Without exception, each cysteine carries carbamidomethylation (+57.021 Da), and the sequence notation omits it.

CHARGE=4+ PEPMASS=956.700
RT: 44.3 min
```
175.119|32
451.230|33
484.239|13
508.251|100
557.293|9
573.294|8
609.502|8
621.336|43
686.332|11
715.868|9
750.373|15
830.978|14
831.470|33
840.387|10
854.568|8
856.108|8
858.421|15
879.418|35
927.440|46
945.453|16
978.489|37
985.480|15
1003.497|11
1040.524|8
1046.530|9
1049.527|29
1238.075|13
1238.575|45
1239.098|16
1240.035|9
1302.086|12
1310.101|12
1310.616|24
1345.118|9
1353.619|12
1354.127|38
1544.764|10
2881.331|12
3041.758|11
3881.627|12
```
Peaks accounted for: {"175.119": "y1", "451.230": "y3", "508.251": "y4", "621.336": "y5", "750.373": "y6", "879.418": "y7", "978.489": "y8", "1049.527": "y9", "1544.764": "y14", "1310.101": "y24²⁺", "573.294": "y10-NH3²⁺"}
First choice: [Carbamyl]-GKTTEETASISGSPAESSCQVEHSSALAVEELGFER (90%)
Modified residues: carbamylation on the N-terminus
Elemental formula: C157H251N45O64S
Explained intensity: 44%
Cleavages seen: 10 of 35
From protein: Ubiquitin carboxyl-terminal hydrolase MINDY-3 (MINDY3, Q9H8M7)
Location: 113-148
Protein's organism: Homo sapiens
Residues the ladder does not order: G1-G12, S13-E22, H23-L27, F34-E35

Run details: Sample from Homo sapiens. Enzyme used for proteolysis: trypsin. Peptides were fragmented with HCD.